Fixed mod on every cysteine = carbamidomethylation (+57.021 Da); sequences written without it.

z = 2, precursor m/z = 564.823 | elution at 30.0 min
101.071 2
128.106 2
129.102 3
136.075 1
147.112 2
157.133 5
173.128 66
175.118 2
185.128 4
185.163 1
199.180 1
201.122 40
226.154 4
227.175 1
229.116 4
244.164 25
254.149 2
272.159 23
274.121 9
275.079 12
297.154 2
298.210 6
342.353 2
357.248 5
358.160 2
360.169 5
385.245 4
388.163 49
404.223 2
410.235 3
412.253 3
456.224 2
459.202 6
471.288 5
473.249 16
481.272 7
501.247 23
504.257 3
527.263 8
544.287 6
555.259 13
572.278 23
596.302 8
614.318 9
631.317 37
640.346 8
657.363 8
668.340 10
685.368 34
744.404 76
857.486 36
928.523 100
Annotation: 129.102: y1-H2O, 147.112: y1, 157.133: int. AI-CO, 173.128: a2, 185.128: int. AI, 199.180: int. IL-CO, 201.122: b2, 226.154: y2-H2O, 227.175: int. IL, 244.164: y2, 254.149: b3-H2O, 272.159: b3, 274.121: int. LC, 275.079: int. CN, 298.210: int. AIL, 357.248: y3, 385.245: b4, 388.163: int. LCN, 471.288: y4, 501.247: int. ILCN, 631.317: y5, 640.346: b6-H2O, 744.404: y6, 857.486: y7, 928.523: y8
Ranked matches:
* TVAILCNIPK (very strong, 99%)
Modifications: only the fixed ones; Chemical formula: C50H89N13O14S; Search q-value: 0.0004; Protein: Uncharacterized protein (PPAR00522_LOCUS3456, A0A7S0UNC4); Precursor neutral mass: 1127.631 Da; Order taken from the database: T1-V2

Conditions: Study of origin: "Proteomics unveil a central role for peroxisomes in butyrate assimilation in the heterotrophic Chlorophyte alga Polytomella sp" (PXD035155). The sample originates from Polytomella sp. SAG 198.80. The sample: strain: SAG 198.80; material: cells; medium: HAP medium with acetate (1 gC/L); time: exponential growth phase. The proteins were cleaved with trypsin. Instrument: Q Exactive HF.